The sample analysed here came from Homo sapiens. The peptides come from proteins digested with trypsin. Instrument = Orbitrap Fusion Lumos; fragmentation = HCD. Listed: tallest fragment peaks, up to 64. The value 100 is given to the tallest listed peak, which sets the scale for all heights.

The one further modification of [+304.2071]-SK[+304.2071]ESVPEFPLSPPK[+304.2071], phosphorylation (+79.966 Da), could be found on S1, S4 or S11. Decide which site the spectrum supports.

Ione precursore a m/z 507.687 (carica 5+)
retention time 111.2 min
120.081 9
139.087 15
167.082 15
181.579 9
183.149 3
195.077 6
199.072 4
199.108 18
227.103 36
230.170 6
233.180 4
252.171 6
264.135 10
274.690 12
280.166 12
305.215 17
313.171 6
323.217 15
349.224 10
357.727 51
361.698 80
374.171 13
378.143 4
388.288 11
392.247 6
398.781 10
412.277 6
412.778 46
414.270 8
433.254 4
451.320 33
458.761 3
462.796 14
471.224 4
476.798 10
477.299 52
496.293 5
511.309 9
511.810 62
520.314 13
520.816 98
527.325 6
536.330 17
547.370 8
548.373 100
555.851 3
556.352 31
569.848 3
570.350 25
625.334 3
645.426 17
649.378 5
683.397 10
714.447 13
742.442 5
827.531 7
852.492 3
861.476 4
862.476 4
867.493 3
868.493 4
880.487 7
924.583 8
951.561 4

Site assignment: S11 ([+304.2071]-SK[+304.2071]ESVPEFPLS[+79.9663]PPK[+304.2071]). The observation of b4^2 at 520.816, b5^2 at 570.350 and b7^2 at 683.397 is consistent with S11 and inconsistent with S4. Looking at b2^2 at 412.778, b3^2 at 477.299 and b4^2 at 520.816, the match is with S11, not with S1.

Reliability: high, 99%
Fragment annotation:
451.320 → y1
548.373 → y2
274.690 → y2^2
645.426 → y3
323.217 → y3^2
392.247 → b1
412.778 → b2^2
477.299 → b3^2
520.816 → b4^2
570.350 → b5^2
683.397 → b7^2
714.447 → y4-H3PO4
357.727 → y4-H3PO4^2
827.531 → y5-H3PO4
414.270 → y5-H3PO4^2
924.583 → y6-H3PO4
462.796 → y6-H3PO4^2
536.330 → y7-H3PO4^2
649.378 → y9-H3PO4^2
511.810 → b4-H2O^2
199.108 → internal-PE-CO
227.103 → internal-PE
374.171 → internal-PEF
378.143 → internal-PLS[+79.9663]
471.224 → internal-PEFP
120.081 → imm(F)
305.215 → intact tag